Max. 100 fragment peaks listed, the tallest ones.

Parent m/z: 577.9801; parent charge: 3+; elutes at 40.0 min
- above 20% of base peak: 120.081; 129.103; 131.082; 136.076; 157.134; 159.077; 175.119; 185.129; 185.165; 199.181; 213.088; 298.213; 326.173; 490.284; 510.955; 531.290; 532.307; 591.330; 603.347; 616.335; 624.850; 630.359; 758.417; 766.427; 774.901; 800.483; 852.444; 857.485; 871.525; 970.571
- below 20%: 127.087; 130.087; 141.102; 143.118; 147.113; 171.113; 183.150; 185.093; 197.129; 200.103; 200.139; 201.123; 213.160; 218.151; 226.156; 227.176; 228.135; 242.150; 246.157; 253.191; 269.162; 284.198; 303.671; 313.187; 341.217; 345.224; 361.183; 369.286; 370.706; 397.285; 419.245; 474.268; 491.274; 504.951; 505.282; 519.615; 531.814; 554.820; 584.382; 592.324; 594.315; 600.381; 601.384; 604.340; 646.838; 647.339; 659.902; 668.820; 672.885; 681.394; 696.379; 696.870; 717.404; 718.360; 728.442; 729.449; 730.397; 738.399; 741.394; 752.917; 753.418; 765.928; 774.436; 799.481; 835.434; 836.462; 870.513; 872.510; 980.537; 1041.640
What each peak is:
120.081 imm F
175.119 y1
419.245 y3
490.284 y4
510.955 y13^3+
554.820 y9^2+
591.330 y5
603.347 y10^2+
717.404 y12^2+
738.399 y6
765.928 y13^2+
766.427 y13^2+ iso1
852.444 y7
980.537 y8
Top candidate: (+43.01)-SAPDLPKKNFTAMLR, low, 60%; alternatively SAPDLPK(+43.01)KNFTAMLR, very low, 25%

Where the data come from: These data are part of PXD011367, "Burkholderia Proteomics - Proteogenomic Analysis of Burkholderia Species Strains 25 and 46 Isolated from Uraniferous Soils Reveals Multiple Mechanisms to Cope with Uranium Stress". Biological source: Burkholderia sp. H5.7(2011). Sample conditions: strain: SRS-46; genome: SAMN08567954; material: cells; treatment: uranyl nitrate; dose: 1000 µM uranium; time: 1 day; medium: 4 M medium with 0.04% yeast extract. Digestion of the proteins employed trypsin. What were the spectra measured on? Q Exactive.